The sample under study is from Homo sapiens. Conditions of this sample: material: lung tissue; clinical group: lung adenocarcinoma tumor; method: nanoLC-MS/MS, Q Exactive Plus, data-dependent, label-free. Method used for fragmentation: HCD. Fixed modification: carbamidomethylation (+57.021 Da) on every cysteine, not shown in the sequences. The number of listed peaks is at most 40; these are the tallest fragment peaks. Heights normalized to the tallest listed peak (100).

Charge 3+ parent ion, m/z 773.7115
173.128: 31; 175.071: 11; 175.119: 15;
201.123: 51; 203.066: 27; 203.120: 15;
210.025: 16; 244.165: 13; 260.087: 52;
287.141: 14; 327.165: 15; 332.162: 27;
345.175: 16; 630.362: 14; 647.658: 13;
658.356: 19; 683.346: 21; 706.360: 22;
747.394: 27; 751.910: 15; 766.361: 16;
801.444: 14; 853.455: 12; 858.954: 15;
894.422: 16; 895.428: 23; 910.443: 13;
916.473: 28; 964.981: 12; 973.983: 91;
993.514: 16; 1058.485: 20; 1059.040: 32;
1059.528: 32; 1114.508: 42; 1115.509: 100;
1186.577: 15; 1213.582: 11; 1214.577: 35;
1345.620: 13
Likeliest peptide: SDGLDDDVEKLEQKSDELRK
Estimated probability: 0.90
Molecular formula: C95H159N27O40
Protein's organism: Homo sapiens
Residues the ladder does not order: S1-D2, E9-K14, S15-K20
Fragment assignments: 175.071 a2, 203.066 b2, 260.087 b3, 706.360 y18+++, 747.394 y6, 751.910 y12++, 801.444 y13++, 858.954 y14++, 916.473 y15++, 964.981 y16-H2O++, 973.983 y16++, 1059.040 y18++